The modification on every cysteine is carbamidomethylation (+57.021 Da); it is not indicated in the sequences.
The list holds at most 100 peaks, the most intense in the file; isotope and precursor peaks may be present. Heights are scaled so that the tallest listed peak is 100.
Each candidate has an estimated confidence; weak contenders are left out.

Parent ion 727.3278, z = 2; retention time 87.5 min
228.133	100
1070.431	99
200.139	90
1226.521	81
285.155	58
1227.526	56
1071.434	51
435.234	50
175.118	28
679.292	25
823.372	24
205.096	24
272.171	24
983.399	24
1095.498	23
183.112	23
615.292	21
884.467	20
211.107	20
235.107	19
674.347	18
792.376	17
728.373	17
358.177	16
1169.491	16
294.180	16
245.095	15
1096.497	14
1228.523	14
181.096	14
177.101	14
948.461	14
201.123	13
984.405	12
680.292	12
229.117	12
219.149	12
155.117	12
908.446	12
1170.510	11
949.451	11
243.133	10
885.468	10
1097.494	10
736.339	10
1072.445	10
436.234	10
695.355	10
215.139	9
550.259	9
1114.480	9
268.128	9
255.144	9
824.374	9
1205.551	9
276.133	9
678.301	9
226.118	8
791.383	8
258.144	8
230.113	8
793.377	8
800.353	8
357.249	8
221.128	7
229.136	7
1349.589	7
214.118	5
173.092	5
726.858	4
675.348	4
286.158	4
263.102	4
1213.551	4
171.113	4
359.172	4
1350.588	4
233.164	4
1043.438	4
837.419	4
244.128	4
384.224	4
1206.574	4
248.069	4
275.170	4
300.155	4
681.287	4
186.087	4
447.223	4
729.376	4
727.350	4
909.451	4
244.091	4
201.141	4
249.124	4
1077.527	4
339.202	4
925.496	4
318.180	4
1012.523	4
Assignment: NLGVSCSWDYPR
Confidence: 99%
Share of listed intensity explained: 56%
Bond coverage: 10 of 11
Measured neutral mass: 1452.641 Da
Order taken from the database: N1-L2
Peak identities: b2 (228.133) | y8 (1070.431) | a2 (200.139) | y10 (1226.521) | b3 (285.155) | y10 isotope (1227.526) | y8 isotope (1071.434) | y3 (435.234) | y1 (175.118) | y6 (823.372) | y2 (272.171) | y7 (983.399) | b2-NH3 (211.107) | y9 (1169.491) | y10 2nd isotope (1228.523) | y7 isotope (984.405) | y5 (736.339) | y8 2nd isotope (1072.445) | y3 isotope (436.234) | y4 (550.259) | b3-NH3 (268.128) | y2-NH3 (255.144) | y6 isotope (824.374) | GVS-H2O internal (226.118) | b2 isotope (229.136) | b3 isotope (286.158) | LG internal (171.113) | GVS internal (244.128) | b4 (384.224) | SC internal (248.069) | a2 isotope (201.141)

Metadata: The digesting enzyme was trypsin. Measurements were performed with Q Exactive as the instrument.